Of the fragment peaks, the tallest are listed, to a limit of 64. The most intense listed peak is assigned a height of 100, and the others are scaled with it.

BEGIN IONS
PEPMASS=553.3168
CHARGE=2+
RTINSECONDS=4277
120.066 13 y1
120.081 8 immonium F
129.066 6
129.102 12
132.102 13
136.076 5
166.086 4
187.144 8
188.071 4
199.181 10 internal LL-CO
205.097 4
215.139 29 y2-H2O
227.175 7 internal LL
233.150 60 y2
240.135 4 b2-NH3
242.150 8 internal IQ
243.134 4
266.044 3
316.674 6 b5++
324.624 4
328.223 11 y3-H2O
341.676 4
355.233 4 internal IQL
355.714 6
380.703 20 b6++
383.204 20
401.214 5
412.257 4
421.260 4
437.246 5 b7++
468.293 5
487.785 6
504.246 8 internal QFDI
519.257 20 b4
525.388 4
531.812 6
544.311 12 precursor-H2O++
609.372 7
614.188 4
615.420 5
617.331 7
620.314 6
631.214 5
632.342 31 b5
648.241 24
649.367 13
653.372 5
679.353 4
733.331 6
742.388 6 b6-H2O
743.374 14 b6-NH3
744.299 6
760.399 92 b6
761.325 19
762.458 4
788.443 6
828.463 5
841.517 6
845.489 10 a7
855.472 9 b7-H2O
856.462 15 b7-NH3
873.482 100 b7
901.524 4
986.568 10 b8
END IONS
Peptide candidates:
1) KQFDIQLLT, 99%
Elemental formula: C51H84N12O15; Theoretical neutral mass: 1104.6179 Da; Share of listed intensity explained: 66%; Cleavages seen: 5 of 8; Source protein: Glutamate--cysteine ligase regulatory subunit (GCLM, P48507)

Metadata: Taxonomy: Homo sapiens. The study maps HLA class I peptides presented by primary hepatocytes isolated from liver tissue of patients with HBV infection and/or hepatocellular carcinoma, to find HBV-derived and tumour-associated antigen peptides for immunotherapy. Hepatocytes from tumour-free and tumour tissues were isolated without perfusion, HLA-I complexes were immunoprecipitated, and the eluted peptides were identified by LC-MS/MS. Conditions of this sample: extract: HLA-I bound peptides (immunoprecipitation). The peptides were measured without protease digestion. These are HCD spectra acquired on Orbitrap Fusion Lumos.